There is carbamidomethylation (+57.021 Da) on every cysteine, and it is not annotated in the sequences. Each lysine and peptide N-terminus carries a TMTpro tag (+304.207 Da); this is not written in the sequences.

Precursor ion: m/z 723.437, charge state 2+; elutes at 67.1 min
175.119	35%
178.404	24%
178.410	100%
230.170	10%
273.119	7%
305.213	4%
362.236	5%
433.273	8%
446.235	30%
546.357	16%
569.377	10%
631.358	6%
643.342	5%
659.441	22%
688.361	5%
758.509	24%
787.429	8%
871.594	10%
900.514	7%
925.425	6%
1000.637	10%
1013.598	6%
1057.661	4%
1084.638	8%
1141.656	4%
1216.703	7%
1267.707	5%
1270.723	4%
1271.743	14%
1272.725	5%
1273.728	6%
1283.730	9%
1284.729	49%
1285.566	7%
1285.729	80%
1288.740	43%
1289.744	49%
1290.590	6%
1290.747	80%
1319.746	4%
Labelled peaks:
- y1, 175.119
- y2-NH3, 273.119
- cleaved tag, 305.213
- b1, 362.236
- b2, 433.273
- y4, 446.235
- b3, 546.357
- b4, 659.441
- y6, 688.361
- b5, 758.509
- y7, 787.429
- b6, 871.594
- y8, 900.514
- b7, 1000.637
- y9, 1013.598
- b8, 1057.661
- y10, 1084.638
- b10, 1271.743
Potential peptides: {"GALIVLEGVDR": "near certain"}
Elemental formula: C58[13C]7H113N15[15N]2O19 | Calculated monoisotopic mass: 1444.8574 Da | Matched intensity: 30% | Bonds covered: 9 of 10 | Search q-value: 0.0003 | Protein match: Thymidylate kinase (DTYMK, P23919) | Location: 6-16 | Measured neutral mass: 1444.859 Da | Order not fixed by the main ion series: V9-D10

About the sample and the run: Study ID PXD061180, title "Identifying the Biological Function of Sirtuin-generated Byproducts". Sample from Homo sapiens. The sample: strain: HCT116; material: cell lysate; extract: soluble fraction after 48-58 °C heat gradient; multiplexed treatments: water control, O-acetyl-ADP-ribose, ADP-ribose, nicotinamide, NAD, AMP (1 mM each). Protease for the digest: trypsin. Fragmentation by HCD; spectra measured on Orbitrap Fusion Lumos.